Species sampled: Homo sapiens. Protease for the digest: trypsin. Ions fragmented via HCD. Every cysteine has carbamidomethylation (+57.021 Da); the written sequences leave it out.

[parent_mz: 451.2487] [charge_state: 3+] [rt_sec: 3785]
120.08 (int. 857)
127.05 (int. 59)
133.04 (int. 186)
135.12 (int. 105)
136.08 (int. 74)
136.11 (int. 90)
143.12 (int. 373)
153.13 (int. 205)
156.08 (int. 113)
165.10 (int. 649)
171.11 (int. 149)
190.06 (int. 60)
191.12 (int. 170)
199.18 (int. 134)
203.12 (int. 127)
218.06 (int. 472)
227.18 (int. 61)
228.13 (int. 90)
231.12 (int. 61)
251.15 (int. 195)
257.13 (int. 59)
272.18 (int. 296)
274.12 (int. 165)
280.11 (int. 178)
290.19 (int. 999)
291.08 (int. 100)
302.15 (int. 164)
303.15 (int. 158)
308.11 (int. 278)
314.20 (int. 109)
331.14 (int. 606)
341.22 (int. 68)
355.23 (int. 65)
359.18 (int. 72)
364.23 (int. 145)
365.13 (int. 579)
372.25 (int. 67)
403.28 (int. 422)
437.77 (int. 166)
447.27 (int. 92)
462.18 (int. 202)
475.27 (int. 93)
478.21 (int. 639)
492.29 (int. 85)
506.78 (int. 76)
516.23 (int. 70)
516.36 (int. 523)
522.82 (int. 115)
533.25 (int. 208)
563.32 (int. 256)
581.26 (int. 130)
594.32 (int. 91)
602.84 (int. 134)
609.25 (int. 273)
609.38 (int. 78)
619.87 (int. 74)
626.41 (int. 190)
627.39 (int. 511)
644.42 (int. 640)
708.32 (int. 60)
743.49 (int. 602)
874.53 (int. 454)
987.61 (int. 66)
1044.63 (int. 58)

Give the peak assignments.
153.13 -> y1; 290.19 -> y2; 403.28 -> y3; 516.36 -> y4; 644.42 -> y5; 743.49 -> y6; 372.25 -> y6++; 874.53 -> y7; 437.77 -> y7++; 987.61 -> y8; 1044.63 -> y9; 522.82 -> y9++; 602.84 -> y10++; 308.11 -> b2; 365.13 -> b3; 478.21 -> b4; 609.25 -> b5; 708.32 -> b6; 135.12 -> y1-H2O; 136.11 -> y1-NH3; 272.18 -> y2-H2O; 627.39 -> y5-NH3; 314.20 -> y5-NH3++; 594.32 -> y10-NH3++; 280.11 -> a2; 581.26 -> a5; 143.12 -> int(GL-CO); 171.11 -> int(GL); 190.06 -> int(CG-CO); 199.18 -> int(LL-CO); 203.12 -> int(MV-CO); 218.06 -> int(CG); 227.18 -> int(LL); 228.13 -> int(VQ); 231.12 -> int(MV); 251.15 -> int(LH); 302.15 -> int(GLM); 331.14 -> int(CGL); 341.22 -> int(VQL); 355.23 -> int(QLL); 359.18 -> int(MVQ); 364.23 -> int(LLH); 462.18 -> int(CGLM); 492.29 -> int(QLLH); 120.08 -> imm F; 133.04 -> imm C(cam)

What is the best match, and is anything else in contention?
FCGLMVQLLHK(+6) - near certain